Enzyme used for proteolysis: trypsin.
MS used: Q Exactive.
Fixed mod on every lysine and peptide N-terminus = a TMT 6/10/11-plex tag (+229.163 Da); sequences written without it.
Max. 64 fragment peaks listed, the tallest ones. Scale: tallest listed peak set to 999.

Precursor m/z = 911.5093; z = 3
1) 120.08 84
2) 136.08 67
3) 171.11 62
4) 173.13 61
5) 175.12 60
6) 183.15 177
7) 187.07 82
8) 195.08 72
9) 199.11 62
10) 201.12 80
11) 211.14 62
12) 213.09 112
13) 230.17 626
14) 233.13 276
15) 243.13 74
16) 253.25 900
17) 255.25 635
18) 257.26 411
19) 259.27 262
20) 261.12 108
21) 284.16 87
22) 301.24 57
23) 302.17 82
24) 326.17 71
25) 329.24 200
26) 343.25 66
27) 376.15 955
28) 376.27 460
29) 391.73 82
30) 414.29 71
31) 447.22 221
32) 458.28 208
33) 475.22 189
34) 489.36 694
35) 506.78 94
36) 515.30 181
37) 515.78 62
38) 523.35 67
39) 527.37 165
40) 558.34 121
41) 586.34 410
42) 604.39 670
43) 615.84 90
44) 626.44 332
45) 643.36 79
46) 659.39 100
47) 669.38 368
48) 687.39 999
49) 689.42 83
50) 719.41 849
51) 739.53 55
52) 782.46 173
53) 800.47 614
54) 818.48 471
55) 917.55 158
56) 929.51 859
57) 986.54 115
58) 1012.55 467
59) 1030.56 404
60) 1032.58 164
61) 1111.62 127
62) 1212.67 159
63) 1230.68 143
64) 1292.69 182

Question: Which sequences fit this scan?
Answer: VEGATLETVTPIPYDVVN(+0.98)DLK (confidence 0.99)

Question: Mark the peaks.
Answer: 136.08: imm Y, 171.11: internal TP-CO, 173.13: internal TV-CO, 183.15: internal PI-CO, 187.07: internal EG, 199.11: internal TP, 201.12: internal TV, 211.14: internal PI, 230.17: tag ion, 233.13: internal PY-CO, 243.13: internal LE, 261.12: internal PY, 284.16: internal TVT-H2O, 301.24: a(1), 302.17: internal TVT, 329.24: b(1), 376.15: internal PYD, 376.27: y(1), 458.28: b(2), 475.22: internal PYDV, 489.36: y(2), 515.30: b(3), 558.34: a(4), 586.34: b(4), 604.39: y(3), 659.39: a(5), 669.38: b(5)-H2O, 687.39: b(5), 719.41: y(4), 782.46: b(6)-H2O, 800.47: b(6), 818.48: y(5), 917.55: y(6), 929.51: b(7), 1012.55: b(8)-H2O, 1030.56: b(8), 1032.58: y(7), 1111.62: b(9)-H2O, 1212.67: b(10)-H2O, 1230.68: b(10), 1292.69: y(9)

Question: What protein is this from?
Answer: 60S ribosomal protein L21-2 (KIW84_031083, A0A9D4XPN1, Pisum sativum), residues 152 to 172 (not unique: other genes encoding it, 1).